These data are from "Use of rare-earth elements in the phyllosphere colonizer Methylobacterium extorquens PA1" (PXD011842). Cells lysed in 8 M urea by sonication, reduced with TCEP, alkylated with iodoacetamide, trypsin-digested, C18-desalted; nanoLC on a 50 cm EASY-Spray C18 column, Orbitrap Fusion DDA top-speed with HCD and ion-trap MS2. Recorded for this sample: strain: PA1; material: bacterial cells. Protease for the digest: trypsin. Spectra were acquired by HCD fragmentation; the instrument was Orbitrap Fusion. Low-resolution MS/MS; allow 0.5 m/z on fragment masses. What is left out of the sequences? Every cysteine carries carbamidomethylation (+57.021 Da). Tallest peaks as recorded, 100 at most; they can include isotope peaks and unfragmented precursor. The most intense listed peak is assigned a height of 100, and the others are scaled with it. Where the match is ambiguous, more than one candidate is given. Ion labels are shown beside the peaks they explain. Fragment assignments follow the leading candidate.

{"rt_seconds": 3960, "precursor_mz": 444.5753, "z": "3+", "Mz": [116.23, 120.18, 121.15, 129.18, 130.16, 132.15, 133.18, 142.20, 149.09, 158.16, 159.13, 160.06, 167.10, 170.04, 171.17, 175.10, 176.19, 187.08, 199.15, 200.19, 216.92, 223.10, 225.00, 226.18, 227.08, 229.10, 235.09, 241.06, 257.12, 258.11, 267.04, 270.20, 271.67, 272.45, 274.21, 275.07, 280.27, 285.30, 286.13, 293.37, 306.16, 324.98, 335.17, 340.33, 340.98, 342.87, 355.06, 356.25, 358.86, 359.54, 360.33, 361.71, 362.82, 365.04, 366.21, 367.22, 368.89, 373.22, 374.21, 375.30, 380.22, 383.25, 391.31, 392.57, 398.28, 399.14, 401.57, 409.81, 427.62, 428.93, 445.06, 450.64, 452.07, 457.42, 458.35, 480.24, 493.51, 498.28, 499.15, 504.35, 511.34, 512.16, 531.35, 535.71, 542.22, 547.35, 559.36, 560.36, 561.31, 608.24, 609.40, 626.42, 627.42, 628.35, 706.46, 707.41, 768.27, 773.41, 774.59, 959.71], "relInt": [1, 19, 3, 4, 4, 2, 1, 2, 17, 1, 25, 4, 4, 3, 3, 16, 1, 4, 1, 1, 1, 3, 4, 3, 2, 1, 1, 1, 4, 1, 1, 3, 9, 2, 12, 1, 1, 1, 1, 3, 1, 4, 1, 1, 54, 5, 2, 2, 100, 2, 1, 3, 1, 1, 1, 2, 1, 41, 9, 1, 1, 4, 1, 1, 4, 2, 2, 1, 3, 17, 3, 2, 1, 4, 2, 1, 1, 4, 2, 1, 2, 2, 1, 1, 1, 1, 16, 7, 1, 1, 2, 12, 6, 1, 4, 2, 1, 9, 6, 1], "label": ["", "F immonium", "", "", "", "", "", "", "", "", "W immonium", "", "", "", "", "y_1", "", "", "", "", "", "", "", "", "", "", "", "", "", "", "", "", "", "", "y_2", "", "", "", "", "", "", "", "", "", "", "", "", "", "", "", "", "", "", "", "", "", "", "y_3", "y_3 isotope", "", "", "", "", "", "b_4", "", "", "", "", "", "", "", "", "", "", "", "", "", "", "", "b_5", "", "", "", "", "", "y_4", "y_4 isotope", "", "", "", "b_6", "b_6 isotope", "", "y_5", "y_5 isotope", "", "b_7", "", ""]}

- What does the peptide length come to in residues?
  11 residues.

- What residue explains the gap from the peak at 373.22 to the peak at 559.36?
  Between the peaks lies a gap of 186.14, matching tryptophan (W), for which the residue mass is 186.08.

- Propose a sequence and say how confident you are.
  KPGDIDFWVVR (high)